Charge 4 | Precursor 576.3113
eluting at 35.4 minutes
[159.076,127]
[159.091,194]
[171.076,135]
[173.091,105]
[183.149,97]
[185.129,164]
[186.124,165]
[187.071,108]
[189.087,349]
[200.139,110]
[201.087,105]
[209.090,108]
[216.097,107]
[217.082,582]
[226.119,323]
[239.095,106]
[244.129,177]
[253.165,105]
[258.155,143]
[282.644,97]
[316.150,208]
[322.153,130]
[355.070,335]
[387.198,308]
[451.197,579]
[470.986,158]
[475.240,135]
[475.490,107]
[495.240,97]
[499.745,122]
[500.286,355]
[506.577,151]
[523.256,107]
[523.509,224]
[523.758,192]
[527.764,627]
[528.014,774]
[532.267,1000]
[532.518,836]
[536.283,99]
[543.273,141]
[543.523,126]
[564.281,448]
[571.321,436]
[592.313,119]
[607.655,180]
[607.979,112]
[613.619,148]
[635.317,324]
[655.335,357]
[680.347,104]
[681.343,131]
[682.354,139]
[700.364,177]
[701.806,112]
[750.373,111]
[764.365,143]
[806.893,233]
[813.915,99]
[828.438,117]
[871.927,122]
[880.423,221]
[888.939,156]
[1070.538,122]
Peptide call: SEVAHRFKDLGEENFKALVL (probable, 90%)
PTMs: none; Precursor error: +1.9 ppm; Intensity explained: 14%; Bonds covered: 7 of 19; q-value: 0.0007; Source protein: Albumin (ALB, P02768); Position in protein: 29-48; Taxon: Homo sapiens; Neutral mass: 2301.216 Da
Explained peaks:
[159.076,127] ?
[159.091,194] ?
[171.076,135] ?
[173.091,105] ?
[183.149,97] ?
[185.129,164] ?
[186.124,165] ?
[187.071,108] ?
[189.087,349] a2
[200.139,110] ?
[201.087,105] ?
[209.090,108] ?
[216.097,107] ?
[217.082,582] b2
[226.119,323] ?
[239.095,106] ?
[244.129,177] ?
[253.165,105] ?
[258.155,143] ?
[282.644,97] ?
[316.150,208] b3
[322.153,130] ?
[355.070,335] ?
[387.198,308] ?
[451.197,579] ?
[470.986,158] ?
[475.240,135] ?
[475.490,107] ?
[495.240,97] ?
[499.745,122] ?
[500.286,355] ?
[506.577,151] ?
[523.256,107] ?
[523.509,224] ?
[523.758,192] ?
[527.764,627] ?
[528.014,774] ?
[532.267,1000] ?
[532.518,836] ?
[536.283,99] ?
[543.273,141] ?
[543.523,126] ?
[564.281,448] ?
[571.321,436] ?
[592.313,119] b10^2+
[607.655,180] ?
[607.979,112] ?
[613.619,148] ?
[635.317,324] ?
[655.335,357] ?
[680.347,104] b6
[681.343,131] ?
[682.354,139] ?
[700.364,177] ?
[701.806,112] ?
[750.373,111] ?
[764.365,143] ?
[806.893,233] b14^2+
[813.915,99] ?
[828.438,117] ?
[871.927,122] ?
[880.423,221] b15^2+
[888.939,156] ?
[1070.538,122] b9

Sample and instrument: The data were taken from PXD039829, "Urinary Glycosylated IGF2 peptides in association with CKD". This one is from Homo sapiens. Conditions of this sample: material: urine; method: CE-MS/MS, Orbitrap Velos, positive mode, HCD. The samples were not digested with a protease.